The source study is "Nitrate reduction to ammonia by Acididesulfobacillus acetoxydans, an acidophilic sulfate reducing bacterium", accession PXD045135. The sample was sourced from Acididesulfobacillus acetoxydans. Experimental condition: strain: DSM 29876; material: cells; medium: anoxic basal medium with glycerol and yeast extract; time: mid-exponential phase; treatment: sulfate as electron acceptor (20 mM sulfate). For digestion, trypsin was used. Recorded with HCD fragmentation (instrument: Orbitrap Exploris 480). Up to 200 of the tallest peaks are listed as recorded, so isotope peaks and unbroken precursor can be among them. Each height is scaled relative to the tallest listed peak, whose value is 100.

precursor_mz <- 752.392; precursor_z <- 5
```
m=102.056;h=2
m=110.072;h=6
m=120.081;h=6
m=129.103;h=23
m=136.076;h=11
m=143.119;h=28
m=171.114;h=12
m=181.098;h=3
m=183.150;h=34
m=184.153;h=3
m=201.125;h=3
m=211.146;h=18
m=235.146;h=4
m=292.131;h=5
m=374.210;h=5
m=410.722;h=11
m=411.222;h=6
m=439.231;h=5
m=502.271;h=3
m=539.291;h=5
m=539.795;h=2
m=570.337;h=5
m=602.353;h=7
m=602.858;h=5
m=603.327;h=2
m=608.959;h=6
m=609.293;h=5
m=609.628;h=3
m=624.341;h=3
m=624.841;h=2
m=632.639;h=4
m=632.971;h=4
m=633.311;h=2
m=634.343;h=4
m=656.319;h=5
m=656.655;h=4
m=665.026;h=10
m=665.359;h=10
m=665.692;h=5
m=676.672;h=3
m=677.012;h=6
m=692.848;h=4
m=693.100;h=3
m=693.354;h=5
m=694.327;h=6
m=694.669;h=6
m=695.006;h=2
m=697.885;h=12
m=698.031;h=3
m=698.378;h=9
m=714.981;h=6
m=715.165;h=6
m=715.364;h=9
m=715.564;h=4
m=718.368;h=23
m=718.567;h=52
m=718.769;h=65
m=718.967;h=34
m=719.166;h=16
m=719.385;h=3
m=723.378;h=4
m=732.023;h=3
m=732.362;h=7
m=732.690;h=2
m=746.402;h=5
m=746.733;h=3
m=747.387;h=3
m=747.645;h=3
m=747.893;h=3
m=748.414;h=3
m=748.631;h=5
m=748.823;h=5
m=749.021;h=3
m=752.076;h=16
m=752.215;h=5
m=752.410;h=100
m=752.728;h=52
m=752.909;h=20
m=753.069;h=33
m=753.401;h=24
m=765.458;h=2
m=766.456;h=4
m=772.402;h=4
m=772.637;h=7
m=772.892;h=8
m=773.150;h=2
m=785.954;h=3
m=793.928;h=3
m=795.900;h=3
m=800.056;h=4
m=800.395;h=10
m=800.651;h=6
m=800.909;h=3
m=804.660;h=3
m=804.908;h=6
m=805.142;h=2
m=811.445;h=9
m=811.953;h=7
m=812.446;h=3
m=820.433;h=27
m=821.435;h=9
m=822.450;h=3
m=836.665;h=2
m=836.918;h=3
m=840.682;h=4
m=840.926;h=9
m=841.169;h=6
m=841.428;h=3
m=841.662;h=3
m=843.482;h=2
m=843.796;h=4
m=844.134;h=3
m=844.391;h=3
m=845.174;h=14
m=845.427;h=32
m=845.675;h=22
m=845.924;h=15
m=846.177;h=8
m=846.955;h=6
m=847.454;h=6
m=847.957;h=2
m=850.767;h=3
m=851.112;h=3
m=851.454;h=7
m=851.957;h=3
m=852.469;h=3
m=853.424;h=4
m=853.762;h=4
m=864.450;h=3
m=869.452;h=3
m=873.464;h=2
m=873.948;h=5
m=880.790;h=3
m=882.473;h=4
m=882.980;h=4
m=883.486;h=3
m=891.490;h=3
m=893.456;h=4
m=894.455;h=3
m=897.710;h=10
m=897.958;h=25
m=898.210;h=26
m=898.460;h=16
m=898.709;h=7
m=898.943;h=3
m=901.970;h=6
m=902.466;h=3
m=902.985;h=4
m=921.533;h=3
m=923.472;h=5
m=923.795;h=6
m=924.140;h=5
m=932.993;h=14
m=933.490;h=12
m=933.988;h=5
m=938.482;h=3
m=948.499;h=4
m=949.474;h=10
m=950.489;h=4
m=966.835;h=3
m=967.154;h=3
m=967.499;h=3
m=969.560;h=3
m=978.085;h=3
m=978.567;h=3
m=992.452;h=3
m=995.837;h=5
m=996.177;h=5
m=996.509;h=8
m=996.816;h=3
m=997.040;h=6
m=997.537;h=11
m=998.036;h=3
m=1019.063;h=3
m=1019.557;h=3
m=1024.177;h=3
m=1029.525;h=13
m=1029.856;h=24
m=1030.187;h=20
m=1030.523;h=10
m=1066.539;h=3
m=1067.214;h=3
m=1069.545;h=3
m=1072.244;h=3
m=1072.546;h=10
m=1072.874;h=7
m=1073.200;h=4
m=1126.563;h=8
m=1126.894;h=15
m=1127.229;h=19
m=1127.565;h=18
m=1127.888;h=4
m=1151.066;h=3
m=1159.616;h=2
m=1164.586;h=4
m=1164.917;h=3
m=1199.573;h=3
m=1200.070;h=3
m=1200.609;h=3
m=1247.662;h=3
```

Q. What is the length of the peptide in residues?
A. 33 residues in total.

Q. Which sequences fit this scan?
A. AVPIYQTSSYVFRDTEHAANLFGLKEPGNIYTR
Confidence: 99%
Close rivals: none

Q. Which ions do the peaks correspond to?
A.
y_31 5+ 13C2 718.769
y_31 5+ 13C 718.567
y_31 5+ 13C3 718.967
a_2 143.119
y_7 820.433
y_27 3+ 13C 1029.856
y_31 5+ 718.368
y_27 3+ 13C2 1030.187
y_29 3+ 13C2 1127.229
y_29 3+ 13C3 1127.565
y_29 3+ 13C 1126.894
y_27 3+ 1029.525
y_12 2+ 697.885
b_2 171.114
y_7 2+ 410.722
imm(Y) 136.076
y_27 3+ 13C3 1030.523
y_8 949.474
y_7 13C 821.435
y_14 2+ 811.445
y_26 3+ 13C2 996.509
y_29 3+ 1126.563
y_14 2+ 13C 811.953
y_7 2+ 13C 411.222
y_15 2+ 13C 847.454
imm(F) 120.081
y_15 2+ 846.955
imm(H) 110.072
y_9 2+ 539.291
y_3 439.231
int PIY 374.210
y_26 3+ 995.837
y_16-NH3 2+ 873.948
y_26 3+ 13C 996.177
y_16 2+ 882.473
y_16 2+ 13C 882.980
y_6 723.378
y_17 3+ 634.343
b_13-H2O 2+ 747.893
b_29 3+ 1069.545
y_11 2+ 624.341
int PIYQ 502.271
y_25 3+ 966.835
y_16 2+ 13C2 883.486
y_11 1247.662
imm(E) 102.056
y_11 2+ 13C 624.841
y_15 2+ 13C2 847.957
y_9 2+ 13C 539.795
y_16-H2O 2+ 873.464